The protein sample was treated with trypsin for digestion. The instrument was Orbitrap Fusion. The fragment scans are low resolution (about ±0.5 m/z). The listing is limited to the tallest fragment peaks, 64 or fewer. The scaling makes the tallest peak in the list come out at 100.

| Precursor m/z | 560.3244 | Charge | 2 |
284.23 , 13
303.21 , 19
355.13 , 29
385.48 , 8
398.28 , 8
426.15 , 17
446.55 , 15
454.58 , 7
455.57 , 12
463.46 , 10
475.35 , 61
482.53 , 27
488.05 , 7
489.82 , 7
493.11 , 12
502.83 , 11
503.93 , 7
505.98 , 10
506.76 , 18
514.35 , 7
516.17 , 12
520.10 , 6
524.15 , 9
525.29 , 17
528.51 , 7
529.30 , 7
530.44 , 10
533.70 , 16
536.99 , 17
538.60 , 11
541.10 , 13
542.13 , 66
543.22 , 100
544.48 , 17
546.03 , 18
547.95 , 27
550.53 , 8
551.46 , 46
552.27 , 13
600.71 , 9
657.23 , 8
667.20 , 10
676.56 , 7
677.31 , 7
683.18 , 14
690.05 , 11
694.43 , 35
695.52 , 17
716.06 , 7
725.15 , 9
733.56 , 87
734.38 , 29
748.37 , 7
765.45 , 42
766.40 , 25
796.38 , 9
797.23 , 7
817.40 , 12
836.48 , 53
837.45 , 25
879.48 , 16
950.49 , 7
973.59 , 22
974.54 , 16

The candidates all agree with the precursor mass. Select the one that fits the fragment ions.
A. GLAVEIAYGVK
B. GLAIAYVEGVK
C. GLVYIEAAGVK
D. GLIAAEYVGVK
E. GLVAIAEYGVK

D, which is GLIAAEYVGVK. b and y ion matches: 5 for A, 8 for B, 6 for C, 10 for D and 7 for E.

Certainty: almost certain
Explained peaks: b3 (284.23) | y3 (303.21) | b4 (355.13) | a5 (398.28) | y9(2+) (475.35) | precursor-H2O(2+) (551.46) | y6-NH3 (677.31) | y6 (694.43) | y6 M+1 (695.52) | y7-NH3 (748.37) | y7 (765.45) | y7 M+1 (766.40) | b8 (817.40) | y8 (836.48) | y8 M+1 (837.45) | b10 (973.59) | b10 M+1 (974.54)